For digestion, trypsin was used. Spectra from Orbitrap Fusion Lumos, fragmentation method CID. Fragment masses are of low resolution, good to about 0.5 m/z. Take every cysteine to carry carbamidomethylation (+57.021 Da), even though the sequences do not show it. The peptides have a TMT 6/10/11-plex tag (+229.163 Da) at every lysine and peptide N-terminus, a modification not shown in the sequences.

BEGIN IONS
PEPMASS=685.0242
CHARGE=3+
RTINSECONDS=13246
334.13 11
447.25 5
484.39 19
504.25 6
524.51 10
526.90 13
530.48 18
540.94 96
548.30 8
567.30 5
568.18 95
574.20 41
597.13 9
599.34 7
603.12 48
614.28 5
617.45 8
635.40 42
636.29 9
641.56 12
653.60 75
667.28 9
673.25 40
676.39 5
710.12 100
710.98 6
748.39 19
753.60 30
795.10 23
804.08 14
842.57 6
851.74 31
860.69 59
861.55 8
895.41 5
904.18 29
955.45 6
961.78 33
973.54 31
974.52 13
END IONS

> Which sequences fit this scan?
AADHVEDLPGALSTLSDL
Reliability: firm

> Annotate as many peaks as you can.
y3: 334.13
y4: 447.25
y5: 548.30
y6: 635.40
y7: 748.39
y10: 973.54
b7^2+: 484.39
b8^2+: 540.94
b11^2+: 653.60
b12^2+: 710.12
b13^2+: 753.60
b14^2+: 804.08
b15^2+: 860.69
b16^2+: 904.18
b17^2+: 961.78
y6-H2O: 617.45
y10-H2O: 955.45
b14-H2O^2+: 795.10
b15-H2O^2+: 851.74
y6 13C: 636.29
y10 13C: 974.52